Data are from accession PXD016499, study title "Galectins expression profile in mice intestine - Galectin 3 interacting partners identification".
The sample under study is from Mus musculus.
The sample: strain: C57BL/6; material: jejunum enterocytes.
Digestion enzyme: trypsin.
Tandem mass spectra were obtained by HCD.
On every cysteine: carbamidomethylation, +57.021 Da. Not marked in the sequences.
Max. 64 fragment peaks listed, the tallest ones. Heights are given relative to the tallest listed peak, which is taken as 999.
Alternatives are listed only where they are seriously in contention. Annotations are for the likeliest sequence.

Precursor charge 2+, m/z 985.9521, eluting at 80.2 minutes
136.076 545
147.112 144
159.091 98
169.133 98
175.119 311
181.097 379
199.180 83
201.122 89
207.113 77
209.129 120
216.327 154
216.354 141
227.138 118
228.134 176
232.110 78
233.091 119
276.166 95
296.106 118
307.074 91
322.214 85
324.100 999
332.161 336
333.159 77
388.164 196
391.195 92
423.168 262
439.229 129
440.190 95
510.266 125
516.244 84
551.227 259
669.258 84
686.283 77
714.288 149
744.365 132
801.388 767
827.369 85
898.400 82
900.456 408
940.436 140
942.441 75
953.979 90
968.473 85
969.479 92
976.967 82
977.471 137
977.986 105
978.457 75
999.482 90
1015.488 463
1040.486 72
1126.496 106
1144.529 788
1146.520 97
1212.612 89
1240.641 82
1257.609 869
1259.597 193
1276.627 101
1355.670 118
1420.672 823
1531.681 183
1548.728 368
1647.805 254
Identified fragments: y1 175.119; y2 276.166; y3 439.229; y4 510.266; y6 744.365; y7 801.388; y8 900.456; y9 1015.488; y10 1144.529; y11 1257.609; y12 1420.672; y13 1548.728; y14 1647.805; b2 324.100; b3 423.168; b4 551.227; b5 714.288; b6 827.369; a2 296.106; int. VQ 228.134; int. CVQ 388.164; int. VQY 391.195; immonium Y 136.076
Ranked matches:
1. YCVQYLEDVGSFAYTR: 99%
Chemical formula: C89H127N21O28S | Error: +0.8 ppm | Explained intensity: 64% | Backbone bonds with an ion: 13 of 15 | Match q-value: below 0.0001 | Protein match: Geranylgeranyl pyrophosphate synthase (Ggps1, Q9WTN0) | Taxon: Mus musculus | Neutral mass: 1969.890 Da